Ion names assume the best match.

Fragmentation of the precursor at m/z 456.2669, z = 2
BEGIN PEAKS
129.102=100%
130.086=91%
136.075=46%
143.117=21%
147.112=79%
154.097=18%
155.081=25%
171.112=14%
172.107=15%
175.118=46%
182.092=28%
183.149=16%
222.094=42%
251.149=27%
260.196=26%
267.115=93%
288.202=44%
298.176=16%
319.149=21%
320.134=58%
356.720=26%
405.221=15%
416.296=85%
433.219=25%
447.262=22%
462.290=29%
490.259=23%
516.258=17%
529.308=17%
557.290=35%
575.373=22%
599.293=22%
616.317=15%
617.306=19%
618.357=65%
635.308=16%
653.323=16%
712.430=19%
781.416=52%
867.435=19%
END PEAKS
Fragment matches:
| m/z | ion |
|---|---|
| 147.112 | y1 +K |
| 260.196 | y2 +L |
| 462.290 | y4 +TT |
| 575.373 | y5 +L |
| 712.430 | y6 +H |
| 356.720 | y6²⁺ |
| 129.102 | y1-H2O |
| 130.086 | y1-NH3 |
| 182.092 | b2-H2O |
| 319.149 | b3-H2O |
| 320.134 | b3-NH3 |
| 433.219 | b4-NH3 |
| 635.308 | b6-NH3 |
| 172.107 | a2 |
| 447.262 | precursor-H2O²⁺ |
Rank 1: QAHLTTLK
Estimated confidence: very high, 99%
Other possibilities: none
Calculated mass: 910.5236 Da; Bond coverage: 5 of 7; Protein: IQ calmodulin-binding motif-containing protein 1 (Iqcb1, Q8BP00); Precursor neutral mass: 910.519 Da; Residues the ladder does not order: Q1-A2

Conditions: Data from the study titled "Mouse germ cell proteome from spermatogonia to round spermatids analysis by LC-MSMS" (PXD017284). The sample originates from Mus musculus. Conditions of this sample: material: male germ cells; fraction: fraction 3. Peptides were generated by digestion with trypsin. Acquisition details: instrument Q Exactive HF, fragmentation HCD.